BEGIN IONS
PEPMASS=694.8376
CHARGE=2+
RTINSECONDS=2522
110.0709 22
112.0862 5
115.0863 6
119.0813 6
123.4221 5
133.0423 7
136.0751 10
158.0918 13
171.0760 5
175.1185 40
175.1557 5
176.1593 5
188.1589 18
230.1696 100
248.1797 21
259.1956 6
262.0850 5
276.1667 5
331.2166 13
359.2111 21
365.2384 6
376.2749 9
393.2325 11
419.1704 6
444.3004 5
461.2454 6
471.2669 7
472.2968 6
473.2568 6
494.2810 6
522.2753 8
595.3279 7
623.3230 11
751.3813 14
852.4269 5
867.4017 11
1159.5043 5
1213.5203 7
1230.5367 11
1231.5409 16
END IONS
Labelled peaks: 175.1185 -> y1+ | 276.1667 -> y2+ | 867.4017 -> y7+ | 393.2325 -> b1+ | 522.2753 -> b2+ | 623.3230 -> b3+ | 751.3813 -> b4+ | 852.4269 -> b5+ | 158.0918 -> y1-NH3+ | 419.1704 -> y3-NH3+ | 365.2384 -> a1+ | 494.2810 -> a2+ | 595.3279 -> a3+ | 112.0862 -> immonium R-NH3 | 133.0423 -> immonium C(cam) | 136.0751 -> immonium Y | 230.1696 -> cleaved tag
Best hit: (tmt)-YETQTTC(cam)TR
Confidence in the match: 0.99
Alternative assignments: none found
Calculated mass: 1387.6605 Da
Bonds covered: 7 of 8
Taxon: Homo sapiens
Measured neutral mass: 1387.661 Da

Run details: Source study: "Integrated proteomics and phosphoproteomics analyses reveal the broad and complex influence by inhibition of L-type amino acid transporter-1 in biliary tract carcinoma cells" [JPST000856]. Sample from Homo sapiens. Sample details: strain: KKU-213; material: biliary tract cancer cells; extract: whole proteome. Protease: trypsin. The peptides were measured on Q Exactive.